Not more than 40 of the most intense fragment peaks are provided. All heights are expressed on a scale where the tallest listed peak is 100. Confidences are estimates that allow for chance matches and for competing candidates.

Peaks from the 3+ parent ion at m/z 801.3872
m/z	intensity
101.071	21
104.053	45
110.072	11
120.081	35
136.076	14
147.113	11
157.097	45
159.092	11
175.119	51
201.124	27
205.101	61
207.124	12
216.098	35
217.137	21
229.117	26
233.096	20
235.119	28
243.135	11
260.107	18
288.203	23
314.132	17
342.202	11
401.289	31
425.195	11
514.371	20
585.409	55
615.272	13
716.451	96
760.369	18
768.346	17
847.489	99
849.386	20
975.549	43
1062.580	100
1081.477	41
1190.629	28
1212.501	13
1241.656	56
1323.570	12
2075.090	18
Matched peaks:
1062.580	y9
847.489	y7
716.451	y6
205.101	a2
585.409	y5
175.119	y1
104.053	imm(M)
975.549	y8
1081.477	b10
120.081	imm(F)
216.098	int(QS)
401.289	y3
235.119	int(PH)
1190.629	y10
288.203	y2
101.071	imm(Q)
514.371	y4
233.096	b2
760.369	y13-H2O 2+
260.107	int(MQ)
768.346	b7
314.132	int(PTD)
207.124	int(PH-CO)
110.072	imm(H)
Top hit: TMPHPGFPTDMQSQMMALLLR
Confidence: 99%
Could also be: none in contention
Modified residues: none
Theoretical neutral mass: 2401.1415 Da
Error: -0.7 ppm
Intensity explained: 74%
Protein match: UDP-N-acetylglucosamine 1-carboxyvinyltransferase 1 (murAA, P70965)
Protein's organism: Bacillus subtilis

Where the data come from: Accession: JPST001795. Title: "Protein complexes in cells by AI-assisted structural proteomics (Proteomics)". The material is from Bacillus subtilis subsp. subtilis str. 168. Conditions of this sample: strain: 168. Enzymatic digestion was performed using trypsin. Run on Q Exactive.